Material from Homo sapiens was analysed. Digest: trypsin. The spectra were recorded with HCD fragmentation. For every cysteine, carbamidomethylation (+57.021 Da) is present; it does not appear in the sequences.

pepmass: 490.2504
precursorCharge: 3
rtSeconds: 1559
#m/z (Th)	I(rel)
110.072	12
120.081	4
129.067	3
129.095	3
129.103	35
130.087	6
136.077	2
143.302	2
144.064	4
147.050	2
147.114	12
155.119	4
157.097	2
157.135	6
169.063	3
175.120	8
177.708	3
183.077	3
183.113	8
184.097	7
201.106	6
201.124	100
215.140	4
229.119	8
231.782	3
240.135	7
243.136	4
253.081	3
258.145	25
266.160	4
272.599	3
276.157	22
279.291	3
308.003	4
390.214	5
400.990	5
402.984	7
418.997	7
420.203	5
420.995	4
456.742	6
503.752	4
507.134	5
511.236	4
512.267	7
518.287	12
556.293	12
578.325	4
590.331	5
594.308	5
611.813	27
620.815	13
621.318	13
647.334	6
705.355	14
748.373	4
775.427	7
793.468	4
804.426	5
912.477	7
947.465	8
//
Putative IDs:
* N[+0.9840]LEAQHKELEEK [99%]
Modifications: deamidation on N1
Monoisotopic mass: 1467.7205 Da
Precursor error: +6.0 ppm
Explained intensity: 64%
Protein's organism: Homo sapiens
Annotated peaks: 110.07 -> immonium H | 129.10 -> y1-H2O | 130.09 -> y1-NH3 | 147.11 -> y1 | 201.12 -> a2 | 215.14 -> internal-LE-CO | 229.12 -> b2 | 243.14 -> internal-LE | 258.15 -> y2-H2O | 276.16 -> y2 | 456.74 -> y7^2 | 512.27 -> y8-NH3^2 | 518.29 -> y4 | 556.29 -> y9^2 | 611.81 -> y10-H2O^2 | 620.82 -> y10^2 | 621.32 -> y10^2+i | 647.33 -> y5 | 775.43 -> y6 | 912.48 -> y7